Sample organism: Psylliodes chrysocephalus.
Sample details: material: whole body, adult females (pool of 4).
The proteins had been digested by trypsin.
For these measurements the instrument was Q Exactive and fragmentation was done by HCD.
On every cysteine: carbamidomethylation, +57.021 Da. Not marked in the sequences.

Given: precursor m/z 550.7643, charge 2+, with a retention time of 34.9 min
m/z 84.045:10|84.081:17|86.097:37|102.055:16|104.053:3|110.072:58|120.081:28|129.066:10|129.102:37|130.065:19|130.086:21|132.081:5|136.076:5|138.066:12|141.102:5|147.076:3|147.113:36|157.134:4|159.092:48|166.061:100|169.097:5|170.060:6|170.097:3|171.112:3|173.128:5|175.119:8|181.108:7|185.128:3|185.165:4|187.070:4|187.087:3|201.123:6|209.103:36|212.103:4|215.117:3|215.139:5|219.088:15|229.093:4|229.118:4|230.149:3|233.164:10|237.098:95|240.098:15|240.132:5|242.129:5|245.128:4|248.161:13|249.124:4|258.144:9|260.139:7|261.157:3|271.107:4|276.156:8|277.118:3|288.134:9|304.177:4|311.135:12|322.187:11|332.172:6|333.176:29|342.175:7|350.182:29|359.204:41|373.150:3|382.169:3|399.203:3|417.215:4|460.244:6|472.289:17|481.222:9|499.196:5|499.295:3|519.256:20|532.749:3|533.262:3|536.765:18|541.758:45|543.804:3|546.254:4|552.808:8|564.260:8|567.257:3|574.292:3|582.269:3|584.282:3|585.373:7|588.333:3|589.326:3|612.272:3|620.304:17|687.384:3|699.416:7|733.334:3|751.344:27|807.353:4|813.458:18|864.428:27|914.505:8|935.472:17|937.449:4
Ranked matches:
1. [+27.9949]-HALMTWGEK, 0.90
Calculated monoisotopic mass: 1099.5121 Da
Mass error: +1.8 ppm
Explained intensity: 67%
Bonds covered: 8 of 8
Protein match: EF-hand domain-containing protein (PSYICH_LOCUS14767, A0A9P0D530)
Location: 149-157
Observed mass: 1099.514 Da
Marked peaks: 84.045 immonium E-H2O | 84.081 immonium K-NH3 | 86.097 immonium L/I | 102.055 immonium E | 104.053 immonium M | 110.072 immonium H | 129.102 y1-H2O | 130.086 y1-NH3 | 138.066 a1 | 147.113 y1 | 157.134 int. AL-CO | 159.092 immonium W | 166.061 b1 | 185.128 int. AL | 187.070 int. GE | 209.103 a2 | 219.088 b2-H2O | 237.098 b2 | 258.144 y2-H2O | 260.139 int. TW-CO | 276.156 y2 | 288.134 int. TW | 322.187 a3 | 332.172 b3-H2O | 333.176 y3 | 350.182 b3 | 373.150 int. WGE | 417.215 int. ALMT | 481.222 b4 | 519.256 y4 | 541.758 precursor-H2O²⁺ | 564.260 b5-H2O | 582.269 b5 | 620.304 y5 | 733.334 y6-H2O | 751.344 y6 | 807.353 b7-H2O | 864.428 y7 | 935.472 y8